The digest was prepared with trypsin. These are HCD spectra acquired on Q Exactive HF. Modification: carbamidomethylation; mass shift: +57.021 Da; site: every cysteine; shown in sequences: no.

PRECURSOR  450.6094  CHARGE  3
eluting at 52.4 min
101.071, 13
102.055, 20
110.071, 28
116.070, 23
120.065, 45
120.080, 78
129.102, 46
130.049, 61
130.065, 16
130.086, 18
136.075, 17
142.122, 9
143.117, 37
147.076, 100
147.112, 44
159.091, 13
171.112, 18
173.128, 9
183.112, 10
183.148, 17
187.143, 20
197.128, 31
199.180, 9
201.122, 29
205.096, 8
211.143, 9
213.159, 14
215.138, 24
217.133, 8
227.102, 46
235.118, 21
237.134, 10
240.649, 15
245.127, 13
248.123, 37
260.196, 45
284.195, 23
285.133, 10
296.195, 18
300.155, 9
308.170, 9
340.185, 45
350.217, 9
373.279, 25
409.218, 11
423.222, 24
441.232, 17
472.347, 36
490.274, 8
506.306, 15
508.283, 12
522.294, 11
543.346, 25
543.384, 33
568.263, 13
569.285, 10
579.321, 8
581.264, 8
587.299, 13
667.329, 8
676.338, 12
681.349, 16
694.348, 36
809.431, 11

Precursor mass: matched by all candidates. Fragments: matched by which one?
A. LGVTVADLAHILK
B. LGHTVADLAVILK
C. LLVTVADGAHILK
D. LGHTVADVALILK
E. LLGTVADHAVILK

The answer is B, LGHTVADLAVILK. Looking at matched b and y ions, we get 5 for A, 12 for B, 4 for C, 10 for D and 7 for E.

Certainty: confident
Assigned peaks: 129.102 -> y1-18, 260.196 -> y2, 147.112 -> y1, 143.117 -> a2, 472.347 -> y4, 694.348 -> b7, 543.384 -> y5, 110.071 -> immonium H, 373.279 -> y3, 284.195 -> int LAV, 187.143 -> y3^2+, 130.086 -> y1-17, 171.112 -> b2, 508.283 -> b5, 676.338 -> b7-18, 409.218 -> b4, 308.170 -> b3, 300.155 -> int ADL, 490.274 -> b5-18, 579.321 -> b6